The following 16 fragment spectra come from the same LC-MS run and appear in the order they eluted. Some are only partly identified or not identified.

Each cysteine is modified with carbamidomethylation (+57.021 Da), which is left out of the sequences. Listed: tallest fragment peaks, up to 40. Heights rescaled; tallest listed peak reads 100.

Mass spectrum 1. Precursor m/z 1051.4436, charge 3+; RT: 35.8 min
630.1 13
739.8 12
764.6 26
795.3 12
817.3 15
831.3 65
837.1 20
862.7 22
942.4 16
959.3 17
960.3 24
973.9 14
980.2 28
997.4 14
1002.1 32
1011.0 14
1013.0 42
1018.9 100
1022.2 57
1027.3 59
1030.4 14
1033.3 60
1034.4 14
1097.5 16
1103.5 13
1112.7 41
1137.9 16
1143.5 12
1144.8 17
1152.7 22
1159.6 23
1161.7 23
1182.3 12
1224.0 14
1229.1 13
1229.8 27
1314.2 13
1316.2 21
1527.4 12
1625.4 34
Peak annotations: 831.3 -> y8; 959.3 -> y9 +Q; 1030.4 -> y10 +A; 1159.6 -> y11 +E; 1224.0 -> y23^2; 1316.2 -> y25^2 +SP; 1625.4 -> b15; 997.4 -> b19^2; 1097.5 -> b21^2 +EA; 1161.7 -> b22^2 +Q; 942.4 -> y9-NH3; 862.7 -> b17-H3PO4^2; 1013.0 -> b20-H3PO4^2; 1112.7 -> b22-H3PO4^2; 764.6 -> y15^2 or b15-H3PO4^2; 1527.4 -> b15-H3PO4 or y15; 1018.9 -> prec-H3PO4^3
ID: AGS(ph)PESPHTEGT(ph)GQEPVTAEAQPNISSEGK
P(correct): 0.35
Also possible: AGS(ph)PES(ph)PHTEGTGQEPVTAEAQPNISSEGK (0.30); AGSPES(ph)PHTEGT(ph)GQEPVTAEAQPNISSEGK (0.10); AGS(ph)PESPHT(ph)EGTGQEPVTAEAQPNISSEGK (0.10)
Localization is not certain.

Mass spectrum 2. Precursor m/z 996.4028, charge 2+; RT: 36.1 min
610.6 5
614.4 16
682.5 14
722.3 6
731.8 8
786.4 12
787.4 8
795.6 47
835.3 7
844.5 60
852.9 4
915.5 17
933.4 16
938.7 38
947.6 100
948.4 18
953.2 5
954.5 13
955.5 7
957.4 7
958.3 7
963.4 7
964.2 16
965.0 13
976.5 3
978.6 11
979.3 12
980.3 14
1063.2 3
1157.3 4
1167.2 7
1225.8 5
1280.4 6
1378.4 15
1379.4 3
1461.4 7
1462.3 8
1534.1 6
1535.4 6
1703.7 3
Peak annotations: 614.4 -> y6; 1461.4 -> y13; 844.5 -> y15^2 +PE; 1378.4 -> b11; 979.3 -> y9-H2O; 980.3 -> y9-NH3; 682.5 -> y13-H3PO4^2; 722.3 -> y13-H2O^2; 835.3 -> y15-H2O^2; 852.9 -> y16-H3PO4^2; 1280.4 -> b11-H3PO4; 795.6 -> y15-H3PO4^2 or y14^2; 947.6 -> prec-H3PO4^2; 1379.4 -> b11+i
ID: (ac)-M(ox)DPEPTEHS(ph)TDGVSVPR
P(correct): 0.65
Also possible: (ac)-M(ox)DPEPTEHST(ph)DGVSVPR (0.15); (ac)-M(ox)DPEPT(ph)EHSTDGVSVPR (0.05)
Localization is not certain.

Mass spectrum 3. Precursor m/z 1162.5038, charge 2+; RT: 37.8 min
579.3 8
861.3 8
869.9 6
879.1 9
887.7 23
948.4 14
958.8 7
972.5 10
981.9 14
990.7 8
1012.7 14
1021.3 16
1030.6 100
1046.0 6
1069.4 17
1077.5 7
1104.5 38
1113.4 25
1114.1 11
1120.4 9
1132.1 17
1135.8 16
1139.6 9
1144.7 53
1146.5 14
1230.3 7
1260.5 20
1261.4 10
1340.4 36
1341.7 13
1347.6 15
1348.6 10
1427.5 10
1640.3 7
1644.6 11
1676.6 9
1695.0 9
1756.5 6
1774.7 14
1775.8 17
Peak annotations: 579.3 -> y5; 972.5 -> y8 +EYT; 1069.4 -> y9 +P; 1340.4 -> y12 +PSS; 1427.5 -> y13 +S; 1774.7 -> y16 +PSY; 887.7 -> y16^2; 1030.6 -> y19^2 +PTS; 1644.6 -> b15; 1676.6 -> y16-H3PO4; 1756.5 -> y16-H2O; 1021.3 -> y19-H2O^2; 879.1 -> b8-H2O or y16-H2O^2; 981.9 -> y18^2 or y19-H3PO4^2; 1113.4 -> prec-H3PO4^2; 1775.8 -> y16+i
ID: YTPTSPSYSPSSPEYTPAS(ph)PK
P(correct): 0.70
Also possible: YTPTSPSYSPSSPEYT(ph)PASPK (0.15)
Localization is not certain.

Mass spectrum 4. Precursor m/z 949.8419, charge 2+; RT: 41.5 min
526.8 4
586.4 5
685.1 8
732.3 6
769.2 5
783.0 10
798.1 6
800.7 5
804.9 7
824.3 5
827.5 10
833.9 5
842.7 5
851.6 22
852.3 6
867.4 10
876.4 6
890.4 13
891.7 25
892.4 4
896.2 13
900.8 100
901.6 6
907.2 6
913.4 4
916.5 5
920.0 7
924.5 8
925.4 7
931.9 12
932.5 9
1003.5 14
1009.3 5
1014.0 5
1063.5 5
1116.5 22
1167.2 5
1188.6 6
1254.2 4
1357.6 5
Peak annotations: 783.0 -> y6; 896.2 -> y7 +L; 1009.3 -> y8 +L; 732.3 -> b6; 890.4 -> b8 +SA; 1003.5 -> b9 +L; 1116.5 -> b10 +L; 685.1 -> y6-H3PO4; 798.1 -> y7-H3PO4; 586.4 -> b5-H2O; 827.5 -> b15-H3PO4^2; 867.4 -> b15-H2O^2; 900.8 -> prec-H3PO4^2
ID: SDHTYQSALLS(ph)GS(ph)DEE
P(correct): 0.90
Calculated monoisotopic mass: 1897.6656 Da

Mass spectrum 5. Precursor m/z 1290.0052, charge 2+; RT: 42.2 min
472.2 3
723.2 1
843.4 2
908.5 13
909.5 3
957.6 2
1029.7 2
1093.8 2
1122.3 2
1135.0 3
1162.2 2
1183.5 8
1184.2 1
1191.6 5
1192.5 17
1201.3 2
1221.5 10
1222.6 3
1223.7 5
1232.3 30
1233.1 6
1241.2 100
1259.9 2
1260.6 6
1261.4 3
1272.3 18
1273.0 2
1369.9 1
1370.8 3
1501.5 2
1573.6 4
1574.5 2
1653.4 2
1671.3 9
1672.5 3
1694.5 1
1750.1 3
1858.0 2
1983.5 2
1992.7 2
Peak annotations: 472.2 -> y4; 908.5 -> y8; 1221.5 -> y11 +PTD; 1232.3 -> y21^2; 1191.6 -> b10; 1671.3 -> b14; 1183.5 -> y21-H3PO4^2; 1223.7 -> y21-H2O^2; 843.4 -> b8-H3PO4; 1260.6 -> b11-H3PO4; 1573.6 -> b14-H3PO4; 1241.2 -> prec-H3PO4^2; 909.5 -> y8+i; 1222.6 -> y11+i; 1261.4 -> b11-H3PO4+i; 1574.5 -> b14-H3PO4+i; 1672.5 -> b14+i
ID: DIAS(ph)ETDEHLS(ph)PTDGESYPVEK
P(correct): 0.70
Also possible: DIASET(ph)DEHLS(ph)PTDGESYPVEK (0.20)
Localization is not certain.

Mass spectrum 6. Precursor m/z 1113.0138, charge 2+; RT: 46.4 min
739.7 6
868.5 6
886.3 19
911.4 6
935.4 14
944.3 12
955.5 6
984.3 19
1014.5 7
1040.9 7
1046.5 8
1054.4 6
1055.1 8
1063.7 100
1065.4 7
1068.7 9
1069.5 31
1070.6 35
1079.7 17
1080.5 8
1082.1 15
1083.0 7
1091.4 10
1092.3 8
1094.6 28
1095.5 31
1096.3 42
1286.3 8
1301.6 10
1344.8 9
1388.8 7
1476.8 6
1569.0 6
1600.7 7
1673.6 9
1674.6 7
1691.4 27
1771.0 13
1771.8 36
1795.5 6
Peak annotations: 1286.3 -> y12; 1771.8 -> y17; 886.3 -> y17^2; 984.3 -> y19^2 +PV; 1040.9 -> y20^2 +L; 1069.5 -> y21^2 +G; 1600.7 -> b17; 1014.5 -> y10-H3PO4; 1301.6 -> y13-H3PO4; 1388.8 -> y14-H3PO4; 1673.6 -> y17-H3PO4; 935.4 -> y19-H3PO4^2; 1095.5 -> b12-H2O; 911.4 -> a10; 1063.7 -> prec-H3PO4^2
ID: SGLPVPSTSISSATAEDDVS(ph)PK
P(correct): 0.80
Also possible: SGLPVPSTSIS(ph)SATAEDDVSPK (0.10); SGLPVPSTSISS(ph)ATAEDDVSPK (0.05); SGLPVPSTSISSAT(ph)AEDDVSPK (0.05)
Localization is not certain.

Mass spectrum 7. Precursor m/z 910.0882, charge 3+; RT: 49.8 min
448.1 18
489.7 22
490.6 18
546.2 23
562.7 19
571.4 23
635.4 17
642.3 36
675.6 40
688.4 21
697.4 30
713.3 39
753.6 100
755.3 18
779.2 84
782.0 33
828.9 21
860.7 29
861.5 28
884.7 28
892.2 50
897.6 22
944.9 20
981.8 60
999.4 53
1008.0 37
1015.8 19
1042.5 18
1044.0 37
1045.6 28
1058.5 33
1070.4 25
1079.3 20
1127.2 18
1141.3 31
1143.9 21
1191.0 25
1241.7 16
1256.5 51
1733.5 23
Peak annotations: 571.4 -> y5; 642.3 -> y6 +A; 713.3 -> y7 +A; 860.7 -> y8 +F; 546.2 -> y10^2 +ET; 688.4 -> y13^2 +SPT; 981.8 -> y18^2; 1044.0 -> b19^2; 999.4 -> b18-H2O^2; 1070.4 -> b20-H2O^2
ID: ILDPDPDPPS(ph)PESPTETFAAPAEVR
P(correct): 0.75
Also possible: ILDPDPDPPSPES(ph)PTETFAAPAEVR (0.15)
Localization is not certain.

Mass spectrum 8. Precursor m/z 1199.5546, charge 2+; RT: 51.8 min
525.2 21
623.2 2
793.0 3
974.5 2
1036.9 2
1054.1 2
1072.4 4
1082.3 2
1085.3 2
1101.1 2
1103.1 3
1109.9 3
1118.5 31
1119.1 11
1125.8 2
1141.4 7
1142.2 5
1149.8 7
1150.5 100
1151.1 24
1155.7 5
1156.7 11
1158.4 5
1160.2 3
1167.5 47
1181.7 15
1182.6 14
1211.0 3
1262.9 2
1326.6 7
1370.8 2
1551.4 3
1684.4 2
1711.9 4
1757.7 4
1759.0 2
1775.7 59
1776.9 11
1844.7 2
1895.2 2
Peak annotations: 1326.6 -> y12; 1775.7 -> y17; 623.2 -> b5; 1072.4 -> b10; 1757.7 -> y17-H2O; 1844.7 -> y18-H3PO4; 525.2 -> b5-H3PO4; 974.5 -> b10-H3PO4; 1158.4 -> b12-H3PO4; 1141.4 -> a11; 1150.5 -> prec-H3PO4^2; 1776.9 -> y17+i
ID: (ac)-AGRES(ph)PPPSAPSM(ox)APISFGFTR
P(correct): 0.85
Calculated monoisotopic mass: 2397.0824 Da

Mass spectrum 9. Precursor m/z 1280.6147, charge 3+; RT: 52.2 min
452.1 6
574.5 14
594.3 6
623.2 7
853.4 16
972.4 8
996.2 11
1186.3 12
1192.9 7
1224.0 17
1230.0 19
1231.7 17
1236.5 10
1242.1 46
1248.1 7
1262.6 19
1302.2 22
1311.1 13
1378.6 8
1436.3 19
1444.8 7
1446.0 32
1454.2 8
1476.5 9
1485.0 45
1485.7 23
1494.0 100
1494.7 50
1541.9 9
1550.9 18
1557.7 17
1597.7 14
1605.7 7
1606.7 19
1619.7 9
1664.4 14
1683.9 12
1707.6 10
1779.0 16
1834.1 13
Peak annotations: 574.5 -> y10^2; 1230.0 -> y22^2; 1311.1 -> y23^2 +Y; 1446.0 -> y26^2 +PGD; 1494.0 -> y27^2 +P; 1550.9 -> y28^2 +L; 1664.4 -> y30^2 +VQ; 1779.0 -> y33^2 +GDG; 1224.0 -> y34^3 +L; 853.4 -> b9; 1262.6 -> y23-H3PO4^2; 1302.2 -> y23-H2O^2; 1485.0 -> y27-H2O^2; 1541.9 -> y28-H2O^2; 1605.7 -> y29-H2O^2; 1683.9 -> y31-H2O^2; 594.3 -> b7-H2O; 1454.2 -> b30-H3PO4^2; 996.2 -> y19-H3PO4^2 or y18^2; 1186.3 -> y21^2 or y33^3
ID: VALGDGVQLPPGDYSTT(ph)PGGTLFSTT(ph)PGGTRIIYDR
P(correct): 0.15
Also possible: VALGDGVQLPPGDYSTT(ph)PGGTLFS(ph)TTPGGTRIIYDR (0.10); VALGDGVQLPPGDYST(ph)TPGGTLFSTT(ph)PGGTRIIYDR (0.05); VALGDGVQLPPGDYST(ph)T(ph)PGGTLFSTTPGGTRIIYDR (0.05)
Localization is not certain.

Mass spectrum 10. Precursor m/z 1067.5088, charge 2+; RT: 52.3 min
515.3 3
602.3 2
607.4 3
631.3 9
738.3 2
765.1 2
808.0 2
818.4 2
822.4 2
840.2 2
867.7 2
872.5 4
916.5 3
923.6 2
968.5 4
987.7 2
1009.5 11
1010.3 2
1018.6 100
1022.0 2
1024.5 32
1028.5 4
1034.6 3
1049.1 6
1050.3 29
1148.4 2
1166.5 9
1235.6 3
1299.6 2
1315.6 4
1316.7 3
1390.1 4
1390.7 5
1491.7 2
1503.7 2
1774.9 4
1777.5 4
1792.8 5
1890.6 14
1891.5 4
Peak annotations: 607.4 -> y5; 1390.7 -> y12; 1503.7 -> y13 +L; 916.5 -> y16^2 +AQE; 631.3 -> b5; 1890.6 -> b16; 1235.6 -> y11-H3PO4; 1315.6 -> y11-H2O; 808.0 -> y14-H2O^2; 867.7 -> y16-H3PO4^2; 1148.4 -> b10-H2O; 1792.8 -> b16-H3PO4; 1166.5 -> b10 or y10; 1018.6 -> prec-H3PO4^2; 1891.5 -> b16+i
ID: (ac)-MEAQELGS(ph)PTPTYHLLPK
P(correct): 0.70
Also possible: (ac)-MEAQELGSPT(ph)PTYHLLPK (0.30)
Localization is not certain.

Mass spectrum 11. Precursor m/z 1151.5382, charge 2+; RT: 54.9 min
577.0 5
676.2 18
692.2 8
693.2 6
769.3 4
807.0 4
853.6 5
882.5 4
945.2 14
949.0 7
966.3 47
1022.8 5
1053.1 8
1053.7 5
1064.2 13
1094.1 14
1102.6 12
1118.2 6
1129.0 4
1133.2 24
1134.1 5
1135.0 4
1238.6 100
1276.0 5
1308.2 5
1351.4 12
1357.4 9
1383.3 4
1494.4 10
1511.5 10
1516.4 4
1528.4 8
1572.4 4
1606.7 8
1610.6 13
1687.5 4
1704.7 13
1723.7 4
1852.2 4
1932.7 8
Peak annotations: 945.2 -> y8; 1238.6 -> y11 +PPV; 1351.4 -> y12 +L; 676.2 -> y12^2; 1511.5 -> y13 +C; 1610.6 -> y14 +V; 1723.7 -> y15 +L; 692.2 -> b6; 1064.2 -> b9 +VCL; 1357.4 -> b12 +PPV; 1704.7 -> b15 +EAF; 693.2 -> b7-H3PO4; 966.3 -> b9-H3PO4; 1606.7 -> b15-H3PO4; 1687.5 -> b15-NH3; 1932.7 -> b18-H3PO4; 1133.2 -> a10; 1102.6 -> prec-H3PO4^2
ID: S(ph)PGEQLVCLPPVEAFPNDPR
P(correct): 0.90
Calculated monoisotopic mass: 2301.0501 Da

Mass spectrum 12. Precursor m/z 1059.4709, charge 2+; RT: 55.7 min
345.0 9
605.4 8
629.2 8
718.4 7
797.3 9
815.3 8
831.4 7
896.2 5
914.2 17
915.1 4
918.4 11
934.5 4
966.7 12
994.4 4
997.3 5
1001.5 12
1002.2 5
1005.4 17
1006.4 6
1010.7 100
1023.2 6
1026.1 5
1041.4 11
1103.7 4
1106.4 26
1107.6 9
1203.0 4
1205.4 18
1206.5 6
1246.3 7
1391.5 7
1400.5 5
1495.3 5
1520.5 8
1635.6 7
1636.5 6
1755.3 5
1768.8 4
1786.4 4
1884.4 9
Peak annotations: 831.4 -> y7; 918.4 -> y8 +S; 1005.4 -> y9 +S; 1106.4 -> y10 +T; 1205.4 -> y11 +V; 1391.5 -> y13 +GE; 1520.5 -> y14 +E; 1635.6 -> y15 +D; 1400.5 -> b13; 345.0 -> y3-H2O; 629.2 -> b6-H3PO4; 815.3 -> b8-H3PO4; 914.2 -> b9-H3PO4; 966.7 -> y18-H3PO4^2 or y17^2; 1010.7 -> prec-H3PO4^2; 915.1 -> b9-H3PO4+i; 1006.4 -> y9+i; 1107.6 -> y10+i; 1206.5 -> y11+i; 1636.5 -> y15+i
ID: SVS(ph)EDEGEVTSSIIEIESK
P(correct): 0.60
Also possible: S(ph)VSEDEGEVTSSIIEIESK (0.40)
Localization is not certain.

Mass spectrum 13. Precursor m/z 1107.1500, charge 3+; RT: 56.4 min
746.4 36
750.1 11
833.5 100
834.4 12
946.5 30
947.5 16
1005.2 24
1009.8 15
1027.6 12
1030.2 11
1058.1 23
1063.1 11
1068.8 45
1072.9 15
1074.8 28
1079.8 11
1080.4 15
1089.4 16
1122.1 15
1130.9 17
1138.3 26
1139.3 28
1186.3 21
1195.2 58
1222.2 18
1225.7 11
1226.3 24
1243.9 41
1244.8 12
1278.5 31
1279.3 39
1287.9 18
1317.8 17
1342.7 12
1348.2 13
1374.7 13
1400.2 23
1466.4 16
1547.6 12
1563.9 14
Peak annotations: 746.4 -> y6; 833.5 -> y7 +S; 946.5 -> y8 +L; 1547.6 -> y28^2; 1243.9 -> b23^2; 1287.9 -> b24^2 +S; 1400.2 -> b26^2 +PQ; 1342.7 -> y25-H3PO4^2; 1122.1 -> b21-H2O^2; 1195.2 -> b23-H3PO4^2; 1278.5 -> b24-H2O^2; 1130.9 -> b21^2 or y10; 1074.8 -> prec-H3PO4^3; 834.4 -> y7+i
ID: LLGSS(ph)DDLSSDSEGHIAEES(ph)ALLSPQQAFR
P(correct): 0.25
Also possible: LLGS(ph)SDDLSSDSEGHIAEES(ph)ALLSPQQAFR (0.25); LLGSSDDLS(ph)SDSEGHIAEES(ph)ALLSPQQAFR (0.05); LLGSSDDLSS(ph)DSEGHIAEES(ph)ALLSPQQAFR (0.05)
Localization is not certain.

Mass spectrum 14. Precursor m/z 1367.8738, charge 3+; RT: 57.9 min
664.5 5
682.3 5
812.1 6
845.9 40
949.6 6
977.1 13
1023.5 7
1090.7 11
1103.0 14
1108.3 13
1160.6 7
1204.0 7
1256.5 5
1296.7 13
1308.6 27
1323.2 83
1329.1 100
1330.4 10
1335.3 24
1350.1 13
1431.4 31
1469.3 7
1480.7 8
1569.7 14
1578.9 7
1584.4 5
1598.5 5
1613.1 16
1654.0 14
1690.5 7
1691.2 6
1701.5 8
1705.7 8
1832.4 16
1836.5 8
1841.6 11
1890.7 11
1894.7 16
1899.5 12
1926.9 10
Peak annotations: 812.1 -> y6; 1690.5 -> y14; 845.9 -> y14^2; 977.1 -> y16^2 +FD; 1103.0 -> y18^2 +HD; 1160.6 -> y19^2 +D; 1308.6 -> y21^2 +S(ph)E; 1480.7 -> y25^2; 1578.9 -> y27^2 +PV; 1705.7 -> y29^2 +SS(ph); 1894.7 -> y33^2; 1330.4 -> y35^3 +EA; 1431.4 -> y25-H3PO4^2; 1569.7 -> y27-H2O^2; 1613.1 -> y28-H3PO4^2; 1256.5 -> b24-H3PO4^2; 1296.7 -> b24-H2O^2; 1890.7 -> b34-H2O^2; 1335.3 -> prec-H3PO4^3
ID: (ac)-AEASFGSSS(ph)PVGSLSS(ph)EDHDFDPTAEMLVHDYDDER
P(correct): 0.40
Also possible: (ac)-AEASFGSSS(ph)PVGSLS(ph)SEDHDFDPTAEMLVHDYDDER (0.15); (ac)-AEASFGSSS(ph)PVGS(ph)LSSEDHDFDPTAEMLVHDYDDER (0.15)
Localization is not certain.

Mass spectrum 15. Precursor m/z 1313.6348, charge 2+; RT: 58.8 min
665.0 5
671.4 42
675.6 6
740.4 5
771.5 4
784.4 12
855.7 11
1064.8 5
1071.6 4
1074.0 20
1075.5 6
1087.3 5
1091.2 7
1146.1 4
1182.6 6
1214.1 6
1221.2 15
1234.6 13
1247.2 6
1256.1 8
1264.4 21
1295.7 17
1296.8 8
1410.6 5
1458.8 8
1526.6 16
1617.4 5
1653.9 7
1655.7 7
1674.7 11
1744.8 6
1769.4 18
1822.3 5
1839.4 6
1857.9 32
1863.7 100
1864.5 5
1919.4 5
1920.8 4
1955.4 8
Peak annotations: 671.4 -> y5; 784.4 -> y6 +L; 855.7 -> y7 +A; 1071.6 -> y9 +SE; 1234.6 -> y10 +Y; 1653.9 -> y14; 1863.7 -> y16 +PL; 1074.0 -> y19^2 +PSV; 1214.1 -> y21^2 +S(ph)L; 1744.8 -> b17-H3PO4; 1857.9 -> b18-H3PO4; 1264.4 -> prec-H3PO4^2
ID: AQS(ph)LPSVPLSCATYSEALPNWVR
P(correct): 0.85
Also possible: AQSLPS(ph)VPLSCATYSEALPNWVR (0.05)
Localization is not certain.
Calculated monoisotopic mass: 2625.2298 Da

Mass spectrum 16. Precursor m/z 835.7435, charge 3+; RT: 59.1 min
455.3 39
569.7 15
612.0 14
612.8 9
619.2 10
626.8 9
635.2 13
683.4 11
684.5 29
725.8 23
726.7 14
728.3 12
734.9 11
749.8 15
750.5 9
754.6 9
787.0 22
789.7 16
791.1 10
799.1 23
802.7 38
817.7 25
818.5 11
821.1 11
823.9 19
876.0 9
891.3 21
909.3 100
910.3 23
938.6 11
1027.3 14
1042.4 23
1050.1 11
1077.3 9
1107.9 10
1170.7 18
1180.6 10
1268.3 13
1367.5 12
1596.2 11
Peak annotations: 612.0 -> y5; 909.3 -> y8 +PTV; 455.3 -> y8^2; 569.7 -> y10^2 +TQ; 619.2 -> y11^2 +V; 683.4 -> y12^2 +Q; 1027.3 -> b9; 1268.3 -> b11 +LQ; 1367.5 -> b12 +V; 684.5 -> b12^2; 734.9 -> b13^2 +T; 799.1 -> b14^2 +Q; 891.3 -> y8-H2O; 728.3 -> b7-H3PO4; 1042.4 -> b10-H3PO4; 725.8 -> b13-H2O^2; 749.8 -> b14-H3PO4^2; 789.7 -> b14-H2O^2; 635.2 -> b12-H3PO4^2 or b11^2; 802.7 -> prec-H3PO4^3; 910.3 -> y8+i
ID: LLDFGS(ph)LSNLQVTQPTVGM(ox)NFK
P(correct): 0.55
Also possible: LLDFGSLS(ph)NLQVTQPTVGM(ox)NFK (0.35)
Localization is not certain.

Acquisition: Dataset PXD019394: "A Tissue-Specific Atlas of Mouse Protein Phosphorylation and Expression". Organism(s): Mus musculus. Experimental condition: run type: fraction series; material: testis; extract: phosphopeptides, SCX-IMAC enrichment; fraction: 3. Peptides were produced with trypsin as the protease. Fragmentation was carried out by CID, with LTQ Orbitrap as the instrument. Fragment m/z values are accurate only to about 0.5.